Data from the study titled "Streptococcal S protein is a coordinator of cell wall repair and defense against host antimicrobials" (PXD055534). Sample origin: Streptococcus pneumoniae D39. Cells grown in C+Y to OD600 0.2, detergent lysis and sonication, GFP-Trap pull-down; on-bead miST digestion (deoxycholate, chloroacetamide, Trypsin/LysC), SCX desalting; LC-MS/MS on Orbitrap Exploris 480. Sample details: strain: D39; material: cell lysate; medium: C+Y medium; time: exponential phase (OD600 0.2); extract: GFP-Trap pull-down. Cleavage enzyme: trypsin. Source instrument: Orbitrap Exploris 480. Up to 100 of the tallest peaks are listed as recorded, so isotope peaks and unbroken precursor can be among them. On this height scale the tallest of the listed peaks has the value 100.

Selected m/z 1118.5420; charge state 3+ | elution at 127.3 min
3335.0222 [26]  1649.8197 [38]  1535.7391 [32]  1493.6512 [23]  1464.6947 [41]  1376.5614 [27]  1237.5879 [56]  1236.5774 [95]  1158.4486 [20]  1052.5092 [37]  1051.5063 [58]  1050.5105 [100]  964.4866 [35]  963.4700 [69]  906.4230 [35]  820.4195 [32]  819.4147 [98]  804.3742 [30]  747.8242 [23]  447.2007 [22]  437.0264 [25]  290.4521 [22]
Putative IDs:
- FNNAVAAFDAEDEVLVLADLWSGSPFNQASR (90%)
PTMs: none
Elemental formula: C150H221N39O49
Monoisotopic mass: 3352.6000 Da
Mass error: +1.2 ppm
Explained intensity: 70%
Cleavages seen: 8 of 30
Precursor neutral mass: 3352.604 Da
Residues the ladder does not order: F1-A4, V5-V14, L15-L17, D19-L20, G23-S24, P25-R31
Matched peaks: 819.4147 [y(7)]; 963.4700 [y(9)]; 1050.5105 [y(10)]; 1236.5774 [y(11)]; 1464.6947 [y(13)]; 1535.7391 [y(14)]; 447.2007 [b(4)]; 1493.6512 [b(14)]; 820.4195 [y(7) isotope]; 1051.5063 [y(10) isotope]; 1052.5092 [y(10) 2nd isotope]; 1237.5879 [y(11) isotope]